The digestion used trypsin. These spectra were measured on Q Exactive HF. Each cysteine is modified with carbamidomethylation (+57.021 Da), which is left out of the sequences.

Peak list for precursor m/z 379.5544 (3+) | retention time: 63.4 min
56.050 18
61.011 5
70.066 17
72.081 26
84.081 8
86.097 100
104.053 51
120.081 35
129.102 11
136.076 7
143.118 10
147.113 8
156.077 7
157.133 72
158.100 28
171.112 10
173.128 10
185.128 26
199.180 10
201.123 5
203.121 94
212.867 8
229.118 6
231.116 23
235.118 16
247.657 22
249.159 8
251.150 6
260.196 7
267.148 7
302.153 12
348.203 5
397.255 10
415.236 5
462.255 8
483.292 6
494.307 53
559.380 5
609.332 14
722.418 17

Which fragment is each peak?
y1 +K (147.11), y2 +I (260.20), y3 +H (397.26), y4 +P (494.31), y4++ (247.66), y5 +D (609.33), y6 +I (722.42), b2 +MV (231.12), b3 +A (302.15), b4 +I (415.24), y1-H2O (129.10), a2 (203.12), int. VA-CO (143.12), int. AI-CO (157.13), int. VA (171.11), int. AI (185.13), int. ID-CO (201.12), int. ID (229.12), int. PH (235.12), int. HI (251.15), int. PHI (348.20), imm. P (70.07), imm. V (72.08), imm. K-NH3 (84.08), imm. L/I (86.10), imm. M (104.05)

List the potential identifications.
MVAIIDPHIK
P(correct): 99%

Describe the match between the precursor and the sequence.
The theoretical m/z is 379.5547, which gives an error of -0.9 ppm.

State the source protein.
Glucosidase II subunit alpha (CNAG_04033, J9VH90), residues 451 to 460.

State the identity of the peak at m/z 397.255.
Ion: y3. m/z: 397.255. Corresponds to the last 3 residues (HIK), charge 1+.

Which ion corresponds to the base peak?
m/z 86.097 is identified as imm. L/I, representing the immonium ion of leucine or isoleucine.